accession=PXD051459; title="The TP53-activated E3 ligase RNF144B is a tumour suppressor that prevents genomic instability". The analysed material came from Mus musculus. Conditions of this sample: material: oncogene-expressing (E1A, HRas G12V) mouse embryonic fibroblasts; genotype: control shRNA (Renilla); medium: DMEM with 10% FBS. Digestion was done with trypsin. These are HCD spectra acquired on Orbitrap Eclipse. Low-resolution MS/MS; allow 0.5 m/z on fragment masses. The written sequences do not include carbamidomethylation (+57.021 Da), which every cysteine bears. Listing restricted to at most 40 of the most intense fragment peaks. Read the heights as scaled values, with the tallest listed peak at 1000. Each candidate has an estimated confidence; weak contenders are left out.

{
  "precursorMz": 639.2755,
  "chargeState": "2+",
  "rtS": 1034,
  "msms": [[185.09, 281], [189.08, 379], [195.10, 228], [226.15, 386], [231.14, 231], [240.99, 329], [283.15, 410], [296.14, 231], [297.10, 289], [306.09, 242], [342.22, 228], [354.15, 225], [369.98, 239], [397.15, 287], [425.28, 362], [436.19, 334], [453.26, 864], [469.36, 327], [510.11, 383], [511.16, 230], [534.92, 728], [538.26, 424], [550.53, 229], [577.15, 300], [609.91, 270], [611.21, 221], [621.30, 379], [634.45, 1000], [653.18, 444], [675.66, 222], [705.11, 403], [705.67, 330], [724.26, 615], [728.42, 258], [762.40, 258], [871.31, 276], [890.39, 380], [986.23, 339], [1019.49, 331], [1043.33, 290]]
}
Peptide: EEEGQAGAAEMR (firm, 99%)
Mods: none; Chemical formula: C49H80N16O22S; Calculated mass: 1276.5354 Da; Precursor error: +0.8 ppm; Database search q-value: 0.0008; Stretches of unproven order: G4-Q5, A8-E10, M11-R12
Fragment annotation: a2 = 231.14; b2-H2O = 240.99; y2 = 306.09; b3-H2O = 369.98; y10++ = 510.11; y5 = 577.15; y6 = 634.45; y7 = 705.11; y9 = 890.39; y10 = 1019.49